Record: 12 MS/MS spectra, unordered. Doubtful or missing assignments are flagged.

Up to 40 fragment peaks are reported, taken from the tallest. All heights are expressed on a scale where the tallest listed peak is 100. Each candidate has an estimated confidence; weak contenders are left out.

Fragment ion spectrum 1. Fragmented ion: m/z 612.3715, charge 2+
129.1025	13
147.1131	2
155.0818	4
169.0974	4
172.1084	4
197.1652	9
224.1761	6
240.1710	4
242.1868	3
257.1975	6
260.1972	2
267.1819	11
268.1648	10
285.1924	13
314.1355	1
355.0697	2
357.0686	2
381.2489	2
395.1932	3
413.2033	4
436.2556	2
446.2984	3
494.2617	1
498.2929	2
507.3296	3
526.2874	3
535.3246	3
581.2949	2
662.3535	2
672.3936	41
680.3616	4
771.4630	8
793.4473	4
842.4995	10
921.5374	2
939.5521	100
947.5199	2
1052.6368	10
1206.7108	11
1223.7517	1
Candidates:
1. (carb)-KLPAVPESVLK | probable, 90%
Residues whose order the peaks leave open: P6-E7, S8-V9
What each peak is:
y9	939.55
y6	672.39
y1-H2O	129.10
b2	285.19
b2-H2O	267.18
y8	842.50
b2-NH3	268.16
y10	1052.64
y7	771.46
a2	257.20
int PA	169.10
b1	172.11
int VPES	413.20
b5-NH3	535.32
y4	446.30
y2-H2O	242.19
int PESVL	526.29
y1	147.11
int PAVPES	581.29
y2	260.20
b4-NH3	436.26
b9-NH3	947.52
int LPAV	381.25
y9-H2O	921.54
int PES	314.14
int PAVPE	494.26

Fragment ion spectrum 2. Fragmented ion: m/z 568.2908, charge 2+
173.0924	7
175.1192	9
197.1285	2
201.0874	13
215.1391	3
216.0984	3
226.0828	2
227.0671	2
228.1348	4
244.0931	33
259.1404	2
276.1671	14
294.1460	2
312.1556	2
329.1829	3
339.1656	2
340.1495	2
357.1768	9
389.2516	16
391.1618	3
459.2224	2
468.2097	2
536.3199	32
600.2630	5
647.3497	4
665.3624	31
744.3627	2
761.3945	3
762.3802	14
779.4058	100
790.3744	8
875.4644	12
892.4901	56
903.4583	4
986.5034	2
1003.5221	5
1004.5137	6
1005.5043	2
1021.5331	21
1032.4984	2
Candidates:
1. (carb)-AELNEFLTR | probable, 85%
Residues whose order the peaks leave open: none
What each peak is:
y6	779.41
y7	892.49
b2	244.09
y4	536.32
y5	665.36
y8	1021.53
y3	389.25
y6-NH3	762.38
y2	276.17
y7-NH3	875.46
b3	357.18
y1	175.12
y8-NH3	1004.51
b5	600.26
y8-H2O	1003.52
y5-H2O	647.35
int LN	228.13
int LT	215.14
y6-H2O	761.39
a2	216.10
int NEF	391.16
a3	329.18
b3-H2O	339.17
int LT-H2O	197.13
y2-NH3	259.14
b2-H2O	226.08

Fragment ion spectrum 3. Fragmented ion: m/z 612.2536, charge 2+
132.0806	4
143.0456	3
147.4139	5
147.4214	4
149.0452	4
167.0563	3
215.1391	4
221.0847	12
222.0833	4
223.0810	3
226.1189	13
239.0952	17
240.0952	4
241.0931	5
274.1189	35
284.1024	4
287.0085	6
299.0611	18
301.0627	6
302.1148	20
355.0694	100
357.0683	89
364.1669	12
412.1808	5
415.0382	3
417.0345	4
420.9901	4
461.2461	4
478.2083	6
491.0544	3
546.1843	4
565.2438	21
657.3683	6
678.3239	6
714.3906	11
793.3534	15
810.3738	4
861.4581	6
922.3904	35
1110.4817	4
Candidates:
1. DWEDISNC(cam)GK | confident, 99%
Species: Trichoplusia ni; Residues whose order the peaks leave open: D1-W2, C8-K10
What each peak is:
a2	274.12
y8	922.39
y5	565.24
b2	302.11
y7	793.35
y3	364.17
y6	678.32
y4	478.21
b2-H2O	284.10
b4	546.18

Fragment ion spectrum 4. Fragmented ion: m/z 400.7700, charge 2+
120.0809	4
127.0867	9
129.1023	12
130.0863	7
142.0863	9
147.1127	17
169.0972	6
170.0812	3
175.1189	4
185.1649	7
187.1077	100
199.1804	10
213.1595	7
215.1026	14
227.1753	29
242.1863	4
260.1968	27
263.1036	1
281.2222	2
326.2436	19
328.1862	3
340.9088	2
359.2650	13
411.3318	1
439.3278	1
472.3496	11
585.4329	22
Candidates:
1. DVILVLK at M+1 | probable, 85%
2. DVLLVLK at M+1 | unlikely, 10%
These differ only by I and L, which have the same mass.
Residues whose order the peaks leave open: D1-V2
What each peak is for the leading candidate:
a2	187.11
int IL	227.18
y2	260.20
y5	585.43
int VIL	326.24
y1	147.11
b2	215.10
y3	359.27
y1-H2O	129.10
y4	472.35
int IL-CO	199.18
int VI	213.16
y1-NH3	130.09
int VI-CO	185.16
y2-H2O	242.19
b3	328.19
int ILVL	439.33

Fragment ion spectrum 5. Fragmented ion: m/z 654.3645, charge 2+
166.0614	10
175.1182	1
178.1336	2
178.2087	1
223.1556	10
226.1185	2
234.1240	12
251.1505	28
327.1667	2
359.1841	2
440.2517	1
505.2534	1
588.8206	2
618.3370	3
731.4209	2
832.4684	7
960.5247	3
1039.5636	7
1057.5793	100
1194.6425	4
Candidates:
1. LHPQTIIAGW(ox)R | likely, 70%
What each peak is:
y9	1057.58
b2	251.15
a2	223.16
y7	832.47
y9-H2O	1039.56
y10	1194.64
y8	960.52
y5	618.34
y2-H2O	359.18
int PQ	226.12
int PQT	327.17
y6	731.42
y10-H2O++	588.82
y4	505.25
y1	175.12
int PQTI	440.25

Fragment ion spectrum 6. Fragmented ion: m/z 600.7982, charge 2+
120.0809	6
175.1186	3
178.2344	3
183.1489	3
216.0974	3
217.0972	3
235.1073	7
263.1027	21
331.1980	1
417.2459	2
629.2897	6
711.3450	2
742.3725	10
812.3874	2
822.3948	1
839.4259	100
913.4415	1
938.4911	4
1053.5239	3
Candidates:
1. FDVPIN(-nh3)DIER | likely, 75%
What each peak is:
y7	839.43
b2	263.10
y6	742.37
a2	235.11
immonium F	120.08
y5	629.29
y8	938.49
y9	1053.52
y1	175.12
y3	417.25
y7-NH3	822.39

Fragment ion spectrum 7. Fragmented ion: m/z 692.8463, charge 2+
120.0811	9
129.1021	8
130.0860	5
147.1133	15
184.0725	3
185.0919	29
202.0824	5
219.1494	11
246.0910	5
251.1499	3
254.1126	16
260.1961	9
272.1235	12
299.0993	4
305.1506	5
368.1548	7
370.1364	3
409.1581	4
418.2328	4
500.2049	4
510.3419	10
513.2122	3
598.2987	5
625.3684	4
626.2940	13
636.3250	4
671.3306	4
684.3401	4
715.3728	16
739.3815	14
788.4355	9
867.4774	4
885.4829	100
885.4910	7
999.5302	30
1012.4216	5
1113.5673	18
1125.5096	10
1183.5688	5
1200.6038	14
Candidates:
1. (fo)-AATNNPYDHLLK | probable, 90%
Residues whose order the peaks leave open: A1-T3
What each peak is:
y7	885.48
y8	999.53
y9	1113.57
b3-H2O	254.11
y1	147.11
int PYDHLL	739.38
int PYDHL	626.29
b3	272.12
y4	510.34
b10	1125.51
y6	788.44
y2	260.20
y1-H2O	129.10
b4-H2O	368.15
b9	1012.42
y1-NH3	130.09
b5	500.20
prec-NH3++	684.34
y5	625.37
y7-H2O	867.48
int PYDH	513.21
int HL	251.15

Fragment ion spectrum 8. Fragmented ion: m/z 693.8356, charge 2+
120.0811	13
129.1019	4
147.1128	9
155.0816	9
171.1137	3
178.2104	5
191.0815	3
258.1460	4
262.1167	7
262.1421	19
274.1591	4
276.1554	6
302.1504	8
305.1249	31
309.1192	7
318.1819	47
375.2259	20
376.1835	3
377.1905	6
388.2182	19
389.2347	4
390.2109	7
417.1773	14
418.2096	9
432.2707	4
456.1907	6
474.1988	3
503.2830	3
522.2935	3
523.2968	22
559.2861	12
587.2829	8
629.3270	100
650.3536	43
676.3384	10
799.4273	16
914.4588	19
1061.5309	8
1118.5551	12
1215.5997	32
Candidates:
1. GNPGFDGIPGSP(ox)GAK | likely, 70%
What each peak is:
y7	629.33
y13	1215.60
y10	914.46
y4	388.22
y9	799.43
int PGFD	417.18
immonium F	120.08
y12	1118.56
y1	147.11
int PG	155.08
y11	1061.53
int PGFDGI	587.28
int PGF	302.15
b4-NH3	309.12
b5-NH3	456.19
y1-H2O	129.10
y3-NH3	258.15
int PGFDG	474.20
int GI	171.11

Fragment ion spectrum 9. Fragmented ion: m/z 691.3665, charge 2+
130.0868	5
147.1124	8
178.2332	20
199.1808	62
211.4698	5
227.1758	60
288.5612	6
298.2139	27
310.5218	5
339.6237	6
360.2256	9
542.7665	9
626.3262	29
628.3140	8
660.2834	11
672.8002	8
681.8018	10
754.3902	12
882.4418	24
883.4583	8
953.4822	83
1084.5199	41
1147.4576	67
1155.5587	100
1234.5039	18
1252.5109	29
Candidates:
1. LLAMAQQHEGGVK | confident, 99%
Specificity: one end was not made by the enzyme; Residues whose order the peaks leave open: H8-E9, G10-V12
What each peak is:
y11	1155.56
y9	953.48
a2	199.18
b2	227.18
y10	1084.52
y6	626.33
b3	298.21
y8	882.44
y7	754.39
y10++	542.77
y4	360.23
y1	147.11
y1-NH3	130.09

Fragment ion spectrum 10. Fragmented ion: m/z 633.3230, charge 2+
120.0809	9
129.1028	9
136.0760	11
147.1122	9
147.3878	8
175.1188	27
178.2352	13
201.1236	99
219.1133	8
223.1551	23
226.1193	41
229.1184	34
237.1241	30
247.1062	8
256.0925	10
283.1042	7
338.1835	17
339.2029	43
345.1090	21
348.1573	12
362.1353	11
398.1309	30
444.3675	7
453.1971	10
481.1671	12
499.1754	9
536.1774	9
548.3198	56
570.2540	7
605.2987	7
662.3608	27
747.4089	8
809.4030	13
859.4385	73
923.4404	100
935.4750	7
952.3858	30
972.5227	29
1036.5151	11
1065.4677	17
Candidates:
1. DIINM(ox)NPLYR at M+1 | confident, 99%
Species: Trichoplusia ni; Residues whose order the peaks leave open: D1-I2, P7-L8
What each peak is:
y7	923.44
a2	201.12
y7-CH4SO	859.44
y4	548.32
b2	229.12
y8-CH4SO	972.52
y1	175.12
y5	662.36
y2	338.18
y6	809.40
y8	1036.52
immonium Y	136.08

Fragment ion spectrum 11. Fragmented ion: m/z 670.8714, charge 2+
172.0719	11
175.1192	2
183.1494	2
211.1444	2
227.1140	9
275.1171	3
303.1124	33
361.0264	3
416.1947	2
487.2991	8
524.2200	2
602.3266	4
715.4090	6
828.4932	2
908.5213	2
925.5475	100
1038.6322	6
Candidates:
1. (carb)-GAMIPLLDLAQR | probable, 85%
Residues whose order the peaks leave open: G1-A2, L9-Q11
What each peak is:
y8	925.55
b3	303.11
b2	172.07
y4	487.30
y6	715.41
y9	1038.63
y5	602.33
a3	275.12
int IP-CO	183.15
y7	828.49
b4	416.19
int IP	211.14
y8-NH3	908.52
y1	175.12

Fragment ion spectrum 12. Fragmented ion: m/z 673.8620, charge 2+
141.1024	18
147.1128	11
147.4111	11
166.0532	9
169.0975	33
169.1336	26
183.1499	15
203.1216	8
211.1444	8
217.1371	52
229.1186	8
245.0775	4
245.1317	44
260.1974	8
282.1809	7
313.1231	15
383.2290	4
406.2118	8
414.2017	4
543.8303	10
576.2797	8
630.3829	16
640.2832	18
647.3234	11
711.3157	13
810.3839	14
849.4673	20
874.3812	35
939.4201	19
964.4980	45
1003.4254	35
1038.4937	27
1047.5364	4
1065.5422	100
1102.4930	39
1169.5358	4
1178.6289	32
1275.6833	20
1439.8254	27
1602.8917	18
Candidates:
1. APITN(deam)STSNSLLK | confident, 98%
Species: Trichoplusia ni; Residues whose order the peaks leave open: S6-L11
What each peak is:
y10	1065.54
y9	964.50
b2	169.10
y11	1178.63
y8	849.47
y12	1275.68
a2	141.10
y1	147.11
y2	260.20
b3	282.18
b4	383.23
y10-H2O	1047.54

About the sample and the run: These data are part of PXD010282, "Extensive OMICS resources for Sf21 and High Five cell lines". The study covers Spodoptera frugiperda and Trichoplusia ni. Protease: trypsin. Fragment peaks have been charge-reduced to 1+ wherever their charge could be determined.